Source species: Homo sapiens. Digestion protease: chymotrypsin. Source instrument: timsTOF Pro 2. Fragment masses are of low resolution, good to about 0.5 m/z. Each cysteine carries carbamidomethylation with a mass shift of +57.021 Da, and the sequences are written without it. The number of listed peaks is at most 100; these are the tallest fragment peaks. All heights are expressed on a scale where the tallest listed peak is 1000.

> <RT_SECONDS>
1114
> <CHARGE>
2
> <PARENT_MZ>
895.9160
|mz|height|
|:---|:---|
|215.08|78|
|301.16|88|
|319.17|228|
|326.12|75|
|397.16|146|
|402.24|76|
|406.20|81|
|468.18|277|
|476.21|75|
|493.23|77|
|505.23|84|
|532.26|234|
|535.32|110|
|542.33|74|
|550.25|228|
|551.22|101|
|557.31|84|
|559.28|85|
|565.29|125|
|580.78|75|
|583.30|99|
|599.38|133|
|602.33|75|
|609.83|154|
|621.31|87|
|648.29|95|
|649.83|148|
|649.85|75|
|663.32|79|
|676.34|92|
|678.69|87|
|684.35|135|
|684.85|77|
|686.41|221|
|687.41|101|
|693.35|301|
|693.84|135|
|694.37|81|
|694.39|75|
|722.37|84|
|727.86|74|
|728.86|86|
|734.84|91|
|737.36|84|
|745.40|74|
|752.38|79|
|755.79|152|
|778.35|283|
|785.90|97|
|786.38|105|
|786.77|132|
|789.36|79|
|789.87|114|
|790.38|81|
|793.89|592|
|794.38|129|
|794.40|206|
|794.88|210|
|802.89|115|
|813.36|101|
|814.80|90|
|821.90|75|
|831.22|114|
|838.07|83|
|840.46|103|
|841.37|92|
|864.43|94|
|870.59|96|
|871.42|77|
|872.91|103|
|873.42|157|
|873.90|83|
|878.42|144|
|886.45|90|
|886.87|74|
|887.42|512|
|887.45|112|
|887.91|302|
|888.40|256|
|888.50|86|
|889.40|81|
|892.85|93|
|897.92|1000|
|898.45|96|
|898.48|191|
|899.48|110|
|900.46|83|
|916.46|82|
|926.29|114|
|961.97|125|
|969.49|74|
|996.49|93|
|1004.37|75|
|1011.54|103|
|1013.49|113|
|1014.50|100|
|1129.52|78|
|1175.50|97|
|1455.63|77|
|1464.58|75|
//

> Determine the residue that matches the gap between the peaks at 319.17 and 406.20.
Spacing 87.03 -> serine (S), residue mass 87.03.

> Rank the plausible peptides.
1. GVKRSASPDDDLGSSNW (high)

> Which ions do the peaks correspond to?
ion	m/z
y2-18	301.16
y2	319.17
y3	406.20
y4-17	476.21
y4	493.23
y5-18	532.26
y5	550.25
y5 M+1	551.22
b6	599.38
b13^2	649.85
y6	663.32
b7	686.41
b7 M+1	687.41
b14^2	693.35
y7	778.35
b16^2	793.89
precursor-18^2	886.87
b9	898.48
b9 M+1	899.48
b10-17	996.49
b10	1013.49
y11-17	1175.50
b15-17	1455.63

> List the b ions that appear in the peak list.
b6, b7, b9, b10, b13, b14 and b16.

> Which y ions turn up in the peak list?
y2, y3, y4, y5, y6 and y7.

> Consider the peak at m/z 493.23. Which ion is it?
Assignment for m/z 493.23: y4, i.e. the last 4 residues (SSNW), charge 1+.